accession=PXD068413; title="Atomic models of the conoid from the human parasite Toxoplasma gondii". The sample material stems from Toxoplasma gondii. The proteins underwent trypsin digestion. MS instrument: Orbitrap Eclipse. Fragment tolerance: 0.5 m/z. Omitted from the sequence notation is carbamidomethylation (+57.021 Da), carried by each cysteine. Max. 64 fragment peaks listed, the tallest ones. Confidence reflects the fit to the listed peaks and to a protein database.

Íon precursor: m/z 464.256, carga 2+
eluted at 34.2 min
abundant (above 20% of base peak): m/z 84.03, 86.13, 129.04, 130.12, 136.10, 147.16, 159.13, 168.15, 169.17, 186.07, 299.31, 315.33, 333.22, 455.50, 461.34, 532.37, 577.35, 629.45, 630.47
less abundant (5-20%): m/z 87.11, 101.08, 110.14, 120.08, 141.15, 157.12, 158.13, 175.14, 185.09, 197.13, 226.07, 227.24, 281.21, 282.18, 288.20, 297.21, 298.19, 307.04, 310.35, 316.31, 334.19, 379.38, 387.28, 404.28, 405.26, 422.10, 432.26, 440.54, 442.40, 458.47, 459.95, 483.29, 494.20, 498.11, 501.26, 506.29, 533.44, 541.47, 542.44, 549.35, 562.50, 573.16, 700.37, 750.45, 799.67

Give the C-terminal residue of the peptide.
It is lysine (K).

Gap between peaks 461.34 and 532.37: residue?
The residue mass of alanine (A) is 71.04, which matches the gap of 71.03.

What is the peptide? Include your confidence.
#1 QGLPAGAWK: near certain, 99%

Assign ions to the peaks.
y6^2 or y2-H2O	315.33
y6	629.45
imm L/I	86.13
precursor-H2O^2	455.50
y4	461.34
b2-NH3	169.17
y2	333.22
y1	147.16
y6 iso1	630.47
b3	299.31
y5	532.37
b7-H2O	577.35
imm W	159.13
b2-H2O	168.15
b2	186.07
b3-NH3	282.18
b6-H2O	506.29
b3-H2O	281.21
a2	158.13
a1	101.08
y5 iso1	533.44
y8	799.67
y3	404.28
y3-NH3	387.28

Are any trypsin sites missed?
No missed cleavages.

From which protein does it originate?
Transmembrane protein (TGME49_308970, A0A125YT37), residues 43 to 51.